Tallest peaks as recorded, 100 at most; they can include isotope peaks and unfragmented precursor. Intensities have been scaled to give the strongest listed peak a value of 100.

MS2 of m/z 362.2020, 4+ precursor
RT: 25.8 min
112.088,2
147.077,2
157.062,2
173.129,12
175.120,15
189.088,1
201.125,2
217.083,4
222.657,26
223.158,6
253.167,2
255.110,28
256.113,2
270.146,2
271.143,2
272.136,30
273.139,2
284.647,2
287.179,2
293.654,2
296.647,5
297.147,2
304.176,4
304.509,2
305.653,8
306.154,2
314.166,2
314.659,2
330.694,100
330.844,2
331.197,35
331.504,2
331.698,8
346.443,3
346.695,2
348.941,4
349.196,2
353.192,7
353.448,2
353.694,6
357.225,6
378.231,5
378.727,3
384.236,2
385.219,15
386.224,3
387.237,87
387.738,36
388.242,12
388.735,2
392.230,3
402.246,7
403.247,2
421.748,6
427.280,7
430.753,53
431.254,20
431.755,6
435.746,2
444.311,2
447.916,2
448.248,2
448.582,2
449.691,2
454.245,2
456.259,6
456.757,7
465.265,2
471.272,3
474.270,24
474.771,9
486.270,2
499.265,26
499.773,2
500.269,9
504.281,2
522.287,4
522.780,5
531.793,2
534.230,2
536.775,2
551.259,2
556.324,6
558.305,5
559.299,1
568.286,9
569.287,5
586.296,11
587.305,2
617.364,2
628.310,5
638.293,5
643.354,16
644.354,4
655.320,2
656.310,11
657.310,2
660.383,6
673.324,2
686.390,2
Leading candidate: DRINSSLSELRR
Confidence in the match: 0.99
Formula: C58H104N22O21
Theoretical neutral mass: 1444.7746 Da
Bond coverage: 9 of 11
Protein: Hairy/enhancer-of-split related with YRPW motif-like protein (HEYL, Q9NQ87)
Protein positions: 57-68
Precursor neutral mass: 1444.779 Da
Residues whose order the peaks leave open: D1-R2, L10-R11
Peak annotations:
m/z 330.694: y5++
m/z 387.237: y6++
m/z 430.753: y7++
m/z 387.738: y6++ isotope
m/z 331.197: y5++ isotope
m/z 272.136: b2+
m/z 255.110: b2-NH3+
m/z 222.657: y3++
m/z 499.265: b4+
m/z 474.270: y8++
m/z 431.254: y7++ isotope
m/z 643.354: y5-NH3+
m/z 175.120: y1+
m/z 385.219: b3+
m/z 173.129: internal SL-CO
m/z 388.242: y6++ 2nd isotope
m/z 586.296: b5+
m/z 656.310: b6-NH3+
m/z 568.286: b5-H2O+
m/z 474.771: y8++ isotope
m/z 500.269: b4+ isotope
m/z 331.698: y5++ 2nd isotope
m/z 427.280: y3-NH3+
m/z 660.383: y5+
m/z 223.158: y3++ isotope
m/z 431.755: y7++ 2nd isotope
m/z 556.324: y4-NH3+
m/z 357.225: a3+
m/z 421.748: y7-H2O++
m/z 522.780: y9-NH3++
m/z 558.305: a5+
m/z 378.231: y6-H2O++
m/z 569.287: b5-H2O+ isotope
m/z 644.354: y5-NH3+ isotope
m/z 217.083: internal SE
m/z 522.287: y9-H2O++
m/z 471.272: a4+
m/z 386.224: b3+ isotope
m/z 378.727: y6-NH3++
m/z 392.230: y10+++
m/z 112.088: imm R-NH3
m/z 655.320: b6-H2O+
m/z 673.324: b6+
m/z 201.125: internal SL
m/z 284.647: b5-H2O++
m/z 287.179: y4++
m/z 293.654: b5++
m/z 486.270: internal SELR
m/z 384.236: internal RIN
m/z 657.310: b6-NH3+ isotope
m/z 256.113: b2-NH3+ isotope
m/z 465.265: y8-H2O++
m/z 273.139: b2+ isotope
m/z 444.311: y3+
m/z 189.088: internal SE-CO

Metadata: The analysed material came from Homo sapiens. Proteolytic enzyme: trypsin. The experiment used HCD for fragmentation.